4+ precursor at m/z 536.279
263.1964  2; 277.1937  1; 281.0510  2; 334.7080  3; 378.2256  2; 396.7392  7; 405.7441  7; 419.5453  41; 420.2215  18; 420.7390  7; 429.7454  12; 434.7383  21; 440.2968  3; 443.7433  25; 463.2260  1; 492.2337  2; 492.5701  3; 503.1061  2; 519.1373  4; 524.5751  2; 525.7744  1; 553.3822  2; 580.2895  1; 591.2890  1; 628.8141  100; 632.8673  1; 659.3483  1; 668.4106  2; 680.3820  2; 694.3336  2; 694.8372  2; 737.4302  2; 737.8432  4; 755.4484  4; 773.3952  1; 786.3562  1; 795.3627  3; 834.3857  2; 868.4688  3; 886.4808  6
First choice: LRVAIDSMPQELDEVDRR, 0.90
Theoretical neutral mass: 2141.0899 Da
Bonds covered: 6 of 17
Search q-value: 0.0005
Fragment assignments: 580.29 -> y(9)^2+ | 628.81 -> y(10)^2+ | 419.55 -> y(10)^3+ | 694.33 -> y(11)^2+ | 463.23 -> y(11)^3+ | 737.84 -> y(12)^2+ | 492.23 -> y(12)^3+ | 795.36 -> y(13)^2+ | 440.30 -> b(4) | 553.38 -> b(5) | 277.19 -> b(5)^2+ | 668.41 -> b(6) | 334.71 -> b(6)^2+ | 378.23 -> b(7)^2+ | 886.48 -> b(8) | 443.74 -> b(8)^2+ | 786.36 -> y(13)-H2O^2+ | 737.43 -> b(7)-H2O | 868.47 -> b(8)-H2O | 434.74 -> b(8)-H2O^2+ | 492.57 -> y(12)^3+ M+1 | 694.84 -> y(11)^2+ M+1

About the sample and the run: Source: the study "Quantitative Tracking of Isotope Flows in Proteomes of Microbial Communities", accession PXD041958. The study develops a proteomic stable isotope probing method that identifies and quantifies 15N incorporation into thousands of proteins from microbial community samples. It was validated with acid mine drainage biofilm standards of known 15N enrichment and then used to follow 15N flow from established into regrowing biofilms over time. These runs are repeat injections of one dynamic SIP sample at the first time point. Experimental condition: organism: acid mine drainage microbial community; material: biofilm; time: time point 0; setting: laboratory bioreactor, 40 °C, aerobic. Proteolysis: trypsin. Setup: LTQ Orbitrap Velos, CID.